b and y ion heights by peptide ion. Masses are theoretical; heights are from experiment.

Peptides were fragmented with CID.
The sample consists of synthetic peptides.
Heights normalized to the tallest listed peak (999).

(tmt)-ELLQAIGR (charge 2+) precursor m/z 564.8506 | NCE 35
954.582 (320) b7
897.561 (460) b6
784.477 (999) b5
770.488 (759) y7
713.440 (549) b4
657.404 (390) y6
585.381 (440) b3
544.320 (330) y5
472.297 (480) b2
416.262 (150) y4
359.213 (500) b1
345.224 (60) y3
232.140 (70) y2
175.119 (100) y1

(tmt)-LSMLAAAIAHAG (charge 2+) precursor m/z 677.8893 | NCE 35
1071.643 (380) b9
1012.524 (20) y11
1000.606 (170) b8
887.522 (210) b7
816.485 (90) b6
745.448 (50) b5
640.373 (999) b11++
610.331 (20) y7
604.855 (669) b10++
561.327 (50) b3
539.294 (20) y6
506.766 (20) y11++
468.257 (30) y5
355.172 (40) y4
343.254 (110) b1
284.135 (70) y3

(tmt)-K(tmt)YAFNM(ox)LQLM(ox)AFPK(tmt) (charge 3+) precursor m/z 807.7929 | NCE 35
1583.902 (10) b9
1470.818 (30) b8
1342.759 (40) b7
1229.675 (20) b6
1192.696 (20) y8
1082.640 (40) b5
1079.612 (80) y7
1023.551 (10) b13++
975.025 (759) b12++
968.597 (40) b4
951.553 (200) y6
917.975 (10) y13++
901.491 (659) b11++
865.972 (559) b10++
838.469 (260) y5
821.529 (30) b3
792.455 (579) b9++
750.491 (40) b2
735.913 (869) b8++
727.391 (30) y10++
691.434 (320) y4
671.883 (190) b7++
620.397 (310) y3
615.341 (170) b6++
587.428 (30) b1
541.824 (50) b5++
540.310 (20) y7++
476.280 (20) y6++
473.328 (999) y2
411.268 (20) b3++
376.276 (200) y1
375.749 (10) b2++

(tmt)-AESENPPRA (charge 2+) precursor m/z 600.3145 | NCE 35
954.473 (10) b7
899.422 (150) y8
857.420 (40) b6
770.379 (370) y7
760.367 (999) b5
683.347 (40) y6
646.325 (789) b4
555.791 (529) b8++
554.305 (939) y5
517.282 (130) b3
450.215 (30) y8++
440.262 (350) y4
430.250 (330) b2
343.209 (30) y3
301.207 (110) b1
246.156 (30) y2
220.634 (500) y4++

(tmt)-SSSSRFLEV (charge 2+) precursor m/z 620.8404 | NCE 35
1123.594 (10) b8
994.552 (40) b7
924.479 (160) y8
881.468 (10) b6
837.446 (90) y7
750.414 (50) y6
734.399 (40) b5
663.382 (20) y5
578.298 (80) b4
562.301 (999) b8++
507.281 (120) y4
497.780 (360) b7++
491.266 (80) b3
441.238 (170) b6++
419.227 (80) y7++
404.234 (50) b2
367.703 (370) b5++
360.213 (10) y3
317.202 (70) b1
247.129 (10) y2

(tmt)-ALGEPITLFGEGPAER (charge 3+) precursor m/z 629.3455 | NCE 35
1171.692 (38) b9
1076.537 (38) y10
1024.624 (320) b8
975.489 (38) y9
911.540 (132) b7
862.405 (490) y8
810.492 (264) b6
793.415 (38) y15++
736.873 (94) y14++
715.337 (999) y7
708.362 (641) y13++
697.408 (75) b5
658.315 (302) y6
643.841 (38) y12++
600.355 (377) b4
595.314 (94) y11++
538.772 (189) y10++
529.273 (867) y5
488.248 (113) y9++
472.251 (603) y4
431.706 (170) y8++
414.291 (19) b2
375.199 (19) y3
329.661 (19) y6++
304.162 (19) y2
301.207 (38) b1

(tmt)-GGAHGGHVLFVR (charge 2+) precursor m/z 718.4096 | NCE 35
1261.700 (395) b11
1162.632 (187) b10
1149.628 (156) y11
1092.606 (104) y10
1021.569 (489) y9
1015.563 (239) b9
902.479 (291) b8
884.510 (801) y8
827.489 (239) y7
803.411 (229) b7
770.467 (114) y6
666.352 (219) b6
633.408 (187) y5
631.354 (500) b11++
609.331 (187) b5
581.820 (833) b10++
575.317 (62) y11++
552.309 (385) b4
546.807 (73) y10++
534.340 (187) y4
511.288 (104) y9++
508.285 (999) b9++
451.743 (635) b8++
442.759 (62) y8++
421.256 (104) y3
415.250 (333) b3
414.248 (31) y7++
402.209 (510) b7++
385.737 (42) y6++
344.213 (198) b2
333.680 (31) b6++
287.192 (83) b1
274.187 (52) y2

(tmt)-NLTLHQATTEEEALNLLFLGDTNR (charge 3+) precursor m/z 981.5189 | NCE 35
1733.870 (20) y15
1604.828 (30) y14
1475.785 (40) y13
1467.764 (20) b11
1384.719 (50) b23++
1346.743 (70) y12
1338.721 (30) b10
1327.697 (40) b22++
1300.172 (80) y23++
1277.174 (130) b21++
1275.706 (130) y11
1243.630 (180) y22++
1219.660 (280) b20++
1209.679 (30) b9
1191.149 (599) b19++
1162.621 (280) y10
1136.564 (60) y20++
1134.607 (589) b18++
1108.631 (40) b8
1068.034 (20) y19++
1061.073 (819) b17++
1048.579 (150) y9
1007.584 (50) b7
1004.531 (999) b16++
968.487 (10) y17++
947.989 (589) b15++
936.546 (220) b6
935.495 (390) y8
917.963 (230) y16++
890.968 (260) b14++
867.439 (50) y15++
834.426 (799) b13++
822.410 (579) y7
808.488 (90) b5
802.918 (40) y14++
798.907 (430) b12++
738.396 (10) y13++
734.386 (190) b11++
675.342 (270) y6
673.875 (30) y12++
671.429 (80) b4
669.864 (60) b10++
638.356 (20) y11++
605.343 (20) b9++
581.814 (10) y10++
562.258 (330) y5
558.345 (30) b3
554.819 (50) b8++
505.237 (110) y4
504.295 (70) b7++
468.777 (70) b6++
457.297 (20) b2
404.748 (20) b5++
390.210 (90) y3
344.213 (20) b1

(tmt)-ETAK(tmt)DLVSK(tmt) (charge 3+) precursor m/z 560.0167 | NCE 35
1003.582 (10) b5
790.487 (30) y5
675.460 (280) y4
660.419 (70) y8++
651.887 (30) b8++
609.895 (60) y7++
608.371 (150) b7++
574.376 (20) y6++
562.376 (30) y3
531.298 (30) b3
502.295 (999) b5++
463.308 (130) y2
460.260 (20) b2
444.781 (70) b4++
376.276 (70) y1
359.213 (40) b1